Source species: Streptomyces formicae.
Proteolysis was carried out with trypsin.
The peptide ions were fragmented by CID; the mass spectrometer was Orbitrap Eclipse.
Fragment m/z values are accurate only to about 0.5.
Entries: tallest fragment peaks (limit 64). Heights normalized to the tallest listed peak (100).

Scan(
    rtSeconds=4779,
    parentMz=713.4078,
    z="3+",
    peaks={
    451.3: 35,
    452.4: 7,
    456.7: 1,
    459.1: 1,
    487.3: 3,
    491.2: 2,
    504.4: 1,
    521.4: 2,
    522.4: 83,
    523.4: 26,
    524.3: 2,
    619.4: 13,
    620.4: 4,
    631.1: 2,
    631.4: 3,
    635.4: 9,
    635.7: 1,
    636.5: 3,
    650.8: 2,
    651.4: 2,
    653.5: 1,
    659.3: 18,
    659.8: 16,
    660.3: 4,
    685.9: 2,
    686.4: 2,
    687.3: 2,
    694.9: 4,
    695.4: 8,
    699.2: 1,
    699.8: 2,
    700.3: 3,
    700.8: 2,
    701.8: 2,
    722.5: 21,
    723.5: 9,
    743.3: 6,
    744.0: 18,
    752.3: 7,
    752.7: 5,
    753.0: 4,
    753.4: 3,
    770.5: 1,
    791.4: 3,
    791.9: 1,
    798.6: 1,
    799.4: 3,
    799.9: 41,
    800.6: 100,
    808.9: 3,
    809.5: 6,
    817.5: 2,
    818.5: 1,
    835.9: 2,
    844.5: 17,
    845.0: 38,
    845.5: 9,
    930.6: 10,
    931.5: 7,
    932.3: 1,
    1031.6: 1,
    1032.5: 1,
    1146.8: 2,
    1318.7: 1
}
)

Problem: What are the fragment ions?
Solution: 451.3 [y1 +K[+304.2071]], 522.4 [y2 +A], 635.4 [y3 +I], 722.5 [y4 +S], 491.2 [b1 +[+304.2071]-W], 619.4 [b3 +GA], 930.6 [b6 +PTI], 1031.6 [b7 +T], 659.3 [b10(2+) +NDG], 808.9 [b13(2+) +VSI], 844.5 [b14(2+) +A], 799.4 [b5-H2O], 799.9 [b13-H2O(2+)], 452.4 [y1 isotope], 523.4 [y2 isotope], 620.4 [b3 isotope], 723.5 [y4 isotope], 931.5 [b6 isotope]

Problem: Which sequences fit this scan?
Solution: [+304.2071]-WGAPTITNDGVSIAK[+304.2071] (high, 99%)